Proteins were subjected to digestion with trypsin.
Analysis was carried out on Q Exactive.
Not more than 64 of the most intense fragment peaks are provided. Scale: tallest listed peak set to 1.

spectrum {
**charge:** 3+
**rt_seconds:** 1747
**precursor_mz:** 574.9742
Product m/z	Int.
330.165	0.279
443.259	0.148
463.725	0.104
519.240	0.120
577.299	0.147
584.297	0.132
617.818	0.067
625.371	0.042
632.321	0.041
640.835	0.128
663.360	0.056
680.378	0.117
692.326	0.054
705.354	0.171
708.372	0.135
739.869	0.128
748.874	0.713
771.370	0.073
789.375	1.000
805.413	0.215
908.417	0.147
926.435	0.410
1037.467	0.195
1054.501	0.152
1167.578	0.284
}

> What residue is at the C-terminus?
Lysine, i.e. K.

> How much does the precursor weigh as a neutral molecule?
1721.901 Da, which is the difference m/z − 1.00728 multiplied by 3.

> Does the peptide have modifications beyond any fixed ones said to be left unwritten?
No, nothing to report.

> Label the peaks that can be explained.
330.165 (internal LSE); 443.259 (b4+); 463.725 (y8++); 519.240 (y9-NH3++); 577.299 (y5+); 584.297 (y10++); 632.321 (y11-NH3++); 640.835 (y11++); 692.326 (y6+); 705.354 (y12++); 739.869 (y13-H2O++); 748.874 (y13++); 771.370 (y7-H2O+); 789.375 (y7+); 805.413 (y14++); 908.417 (y8-H2O+); 926.435 (y8+); 1037.467 (y9-NH3+); 1054.501 (y9+); 1167.578 (y10+)

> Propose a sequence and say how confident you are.
ILSEILQHPDSNTQK
Probability correct: 0.99

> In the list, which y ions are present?
y5, y6, y7, y8, y9, y10, y11, y12, y13 and y14.